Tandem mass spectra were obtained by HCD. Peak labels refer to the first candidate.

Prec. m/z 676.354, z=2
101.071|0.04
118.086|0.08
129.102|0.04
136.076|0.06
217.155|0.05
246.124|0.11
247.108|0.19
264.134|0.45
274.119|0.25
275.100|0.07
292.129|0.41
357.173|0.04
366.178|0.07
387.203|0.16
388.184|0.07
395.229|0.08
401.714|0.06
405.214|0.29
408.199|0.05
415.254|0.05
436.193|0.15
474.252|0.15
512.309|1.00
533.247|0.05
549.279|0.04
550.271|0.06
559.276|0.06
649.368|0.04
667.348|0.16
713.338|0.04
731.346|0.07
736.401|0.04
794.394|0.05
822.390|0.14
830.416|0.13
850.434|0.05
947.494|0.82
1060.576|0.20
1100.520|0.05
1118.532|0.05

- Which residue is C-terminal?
  Valine (V).

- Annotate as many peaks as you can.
  101.071 → a1
118.086 → y1
136.076 → imm Y
217.155 → y2
264.134 → a2
274.119 → b2-H2O
275.100 → b2-NH3
292.129 → b2
387.203 → b3-H2O
388.184 → b3-NH3
395.229 → internal PPTV
405.214 → b3
415.254 → y4
436.193 → internal PNSH
474.252 → y9^2
512.309 → y5
533.247 → internal PNSHP
559.276 → b10-H2O^2
649.368 → y6
667.348 → parent-H2O^2
736.401 → y7
822.390 → b7-H2O
850.434 → y8
947.494 → y9
1060.576 → y10
1118.532 → b10-NH3

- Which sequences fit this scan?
  QYLPNSHPPTVV
Est. probability: 99%